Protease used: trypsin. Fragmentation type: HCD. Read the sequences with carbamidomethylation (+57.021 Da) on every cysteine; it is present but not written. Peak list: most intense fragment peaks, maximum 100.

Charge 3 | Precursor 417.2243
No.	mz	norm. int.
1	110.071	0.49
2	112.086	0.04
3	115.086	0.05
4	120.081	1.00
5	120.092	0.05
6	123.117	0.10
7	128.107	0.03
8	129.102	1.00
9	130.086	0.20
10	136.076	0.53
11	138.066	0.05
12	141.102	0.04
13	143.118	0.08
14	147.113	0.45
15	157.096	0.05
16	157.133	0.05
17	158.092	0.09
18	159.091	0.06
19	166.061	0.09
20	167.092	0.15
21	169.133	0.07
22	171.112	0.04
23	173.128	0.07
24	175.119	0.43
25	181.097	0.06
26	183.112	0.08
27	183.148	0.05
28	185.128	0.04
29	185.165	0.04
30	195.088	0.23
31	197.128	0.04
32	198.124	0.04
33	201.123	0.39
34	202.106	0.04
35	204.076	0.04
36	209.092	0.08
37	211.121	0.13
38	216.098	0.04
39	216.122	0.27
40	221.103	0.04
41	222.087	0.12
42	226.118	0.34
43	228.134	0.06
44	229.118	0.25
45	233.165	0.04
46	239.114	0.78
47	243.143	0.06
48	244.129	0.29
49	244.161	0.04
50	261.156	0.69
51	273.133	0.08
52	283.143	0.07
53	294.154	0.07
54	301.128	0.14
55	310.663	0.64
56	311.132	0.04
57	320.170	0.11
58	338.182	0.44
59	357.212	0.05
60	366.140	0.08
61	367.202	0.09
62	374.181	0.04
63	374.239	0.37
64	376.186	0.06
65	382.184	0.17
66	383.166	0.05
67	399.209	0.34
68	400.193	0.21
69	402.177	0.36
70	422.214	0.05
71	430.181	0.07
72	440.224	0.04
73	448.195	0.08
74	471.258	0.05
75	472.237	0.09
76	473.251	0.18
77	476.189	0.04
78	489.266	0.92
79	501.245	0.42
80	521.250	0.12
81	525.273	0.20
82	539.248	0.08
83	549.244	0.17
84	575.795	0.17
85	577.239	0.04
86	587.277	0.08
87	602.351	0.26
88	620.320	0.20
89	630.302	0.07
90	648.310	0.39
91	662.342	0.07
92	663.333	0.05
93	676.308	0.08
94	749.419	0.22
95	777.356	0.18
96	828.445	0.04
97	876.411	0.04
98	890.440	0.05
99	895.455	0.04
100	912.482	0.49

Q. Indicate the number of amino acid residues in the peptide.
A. Its length is 10 residues.

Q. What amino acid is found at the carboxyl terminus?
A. The residue is lysine (K).

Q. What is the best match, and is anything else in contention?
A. VTHYFIDLNK
Assignment confidence: very high, 99%

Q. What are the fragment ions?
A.
110.071  imm H
120.081  imm F
129.102  y1-H2O
130.086  y1-NH3
136.076  imm Y
147.113  y1
173.128  a2
183.112  b2-H2O
201.123  b2
221.103  int(TH-H2O)
228.134  int(LN)
229.118  int(ID)
239.114  int(TH)
243.143  y2-H2O
244.129  y2-NH3
261.156  y2
273.133  int(HY-CO)
301.128  int(HY)
320.170  b3-H2O
338.182  b3
357.212  y3-NH3
374.239  y3
376.186  int(FID)
402.177  int(THY)
448.195  int(HYF)
471.258  y4-H2O
472.237  y4-NH3
473.251  a4
489.266  y4
501.245  b4
525.273  y8++
539.248  int(YFID)
549.244  int(THYF)
575.795  y9++
602.351  y5
620.320  a5
630.302  b5-H2O
648.310  b5
749.419  y6
895.455  y7-NH3
912.482  y7

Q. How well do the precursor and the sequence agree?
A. The expected m/z is 417.2240, making the error +0.6 ppm.

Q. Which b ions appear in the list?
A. b2, b3, b4 and b5.

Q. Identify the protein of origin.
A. Phytanoyl-CoA hydroxylase-interacting protein (PHYHIP, Q92561, Homo sapiens), residues 34 to 43 (not unique: other genes encoding it, 1).